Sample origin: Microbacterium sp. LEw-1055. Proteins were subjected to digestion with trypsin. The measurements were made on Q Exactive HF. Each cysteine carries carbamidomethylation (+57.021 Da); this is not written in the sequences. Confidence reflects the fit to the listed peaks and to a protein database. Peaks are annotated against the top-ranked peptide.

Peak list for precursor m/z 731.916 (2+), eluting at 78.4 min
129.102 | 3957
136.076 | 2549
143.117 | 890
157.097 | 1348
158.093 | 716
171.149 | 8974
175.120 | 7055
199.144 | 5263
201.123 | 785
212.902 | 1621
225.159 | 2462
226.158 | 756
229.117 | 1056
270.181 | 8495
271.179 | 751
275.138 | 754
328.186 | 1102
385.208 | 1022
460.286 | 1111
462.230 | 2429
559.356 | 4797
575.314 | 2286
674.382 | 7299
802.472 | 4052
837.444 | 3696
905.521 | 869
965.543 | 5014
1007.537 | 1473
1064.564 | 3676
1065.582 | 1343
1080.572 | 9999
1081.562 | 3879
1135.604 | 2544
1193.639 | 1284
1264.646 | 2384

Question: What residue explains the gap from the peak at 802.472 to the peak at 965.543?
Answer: For a gap of 163.071, the match is tyrosine (Y), with residue mass 163.063.

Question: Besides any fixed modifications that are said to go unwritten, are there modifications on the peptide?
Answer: None.

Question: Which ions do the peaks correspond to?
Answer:
175.12: y1 +R
460.29: y4 +ATL
559.36: y5 +V
674.38: y6 +D
802.47: y7 +K
965.54: y8 +Y
1080.57: y9 +D
1193.64: y10 +I
157.10: b2 +VG
270.18: b3 +L
158.09: y1-NH3
271.18: y2-NH3
129.10: a2
201.12: internal ID-CO
229.12: internal ID
136.08: imm Y

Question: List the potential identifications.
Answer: VGLIDYKDVATLR (prob. 0.99)